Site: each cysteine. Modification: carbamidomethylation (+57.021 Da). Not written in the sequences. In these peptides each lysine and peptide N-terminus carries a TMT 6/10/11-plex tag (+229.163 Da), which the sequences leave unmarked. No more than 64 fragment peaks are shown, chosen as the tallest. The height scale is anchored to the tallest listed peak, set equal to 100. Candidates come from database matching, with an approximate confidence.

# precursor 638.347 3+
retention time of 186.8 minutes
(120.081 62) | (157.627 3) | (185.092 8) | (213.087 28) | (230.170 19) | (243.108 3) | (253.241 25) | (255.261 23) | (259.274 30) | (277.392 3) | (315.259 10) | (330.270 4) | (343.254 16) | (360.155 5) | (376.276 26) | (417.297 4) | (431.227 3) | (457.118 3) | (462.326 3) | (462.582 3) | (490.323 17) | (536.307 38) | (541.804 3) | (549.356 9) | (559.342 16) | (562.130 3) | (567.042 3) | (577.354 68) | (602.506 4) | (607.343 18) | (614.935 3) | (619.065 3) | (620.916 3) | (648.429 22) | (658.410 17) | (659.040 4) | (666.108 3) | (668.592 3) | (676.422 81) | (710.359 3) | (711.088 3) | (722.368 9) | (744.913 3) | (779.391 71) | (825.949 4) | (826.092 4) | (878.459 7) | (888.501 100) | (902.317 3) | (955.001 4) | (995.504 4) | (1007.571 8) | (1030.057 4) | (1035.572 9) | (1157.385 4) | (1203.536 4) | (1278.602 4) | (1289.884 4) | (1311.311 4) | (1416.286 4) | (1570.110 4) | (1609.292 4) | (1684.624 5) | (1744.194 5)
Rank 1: IFSVPDFVGDACK
P(correct): 0.99
Could also be: none in contention
Mods: only the fixed ones
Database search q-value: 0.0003
Protein: Major vault protein (MGAL_10B062589, A0A8B6C847)
Residues: 562-574
Measured neutral mass: 1912.019 Da
Order not shown by the fragments: P5-D6
Marked peaks:
(120.081 62) = immonium F | (157.627 3) = ? | (185.092 8) = internal PD-CO | (213.087 28) = internal PD | (230.170 19) = cleaved tag | (243.108 3) = ? | (253.241 25) = ? | (255.261 23) = ? | (259.274 30) = ? | (277.392 3) = ? | (315.259 10) = a1 | (330.270 4) = ? | (343.254 16) = b1 | (360.155 5) = internal PDF | (376.276 26) = y1 | (417.297 4) = ? | (431.227 3) = internal FSVP | (457.118 3) = ? | (462.326 3) = a2 | (462.582 3) = ? | (490.323 17) = b2 | (536.307 38) = y2 | (541.804 3) = ? | (549.356 9) = a3 | (559.342 16) = b3-H2O | (562.130 3) = ? | (567.042 3) = ? | (577.354 68) = b3 | (602.506 4) = ? | (607.343 18) = y3 | (614.935 3) = ? | (619.065 3) = ? | (620.916 3) = ? | (648.429 22) = a4 | (658.410 17) = b4-H2O | (659.040 4) = ? | (666.108 3) = ? | (668.592 3) = ? | (676.422 81) = b4 | (710.359 3) = ? | (711.088 3) = ? | (722.368 9) = y4 | (744.913 3) = ? | (779.391 71) = y5 | (825.949 4) = ? | (826.092 4) = ? | (878.459 7) = y6 | (888.501 100) = b6 | (902.317 3) = ? | (955.001 4) = ? | (995.504 4) = ? | (1007.571 8) = a7 | (1030.057 4) = ? | (1035.572 9) = b7 | (1157.385 4) = ? | (1203.536 4) = ? | (1278.602 4) = ? | (1289.884 4) = ? | (1311.311 4) = ? | (1416.286 4) = ? | (1570.110 4) = ? | (1609.292 4) = ? | (1684.624 5) = ? | (1744.194 5) = ?

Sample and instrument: Origin (species): Mytilus galloprovincialis. Experimental condition: run type: fraction series; material: gills; mixed conditions: control, solvent control (acetone) and TDCPP 10 µg/L at 7 and 28 days; extract: high pH reversed-phase peptide fraction; fraction: fraction 6. Protease for the digest: trypsin. The instrument used was LTQ Orbitrap Elite.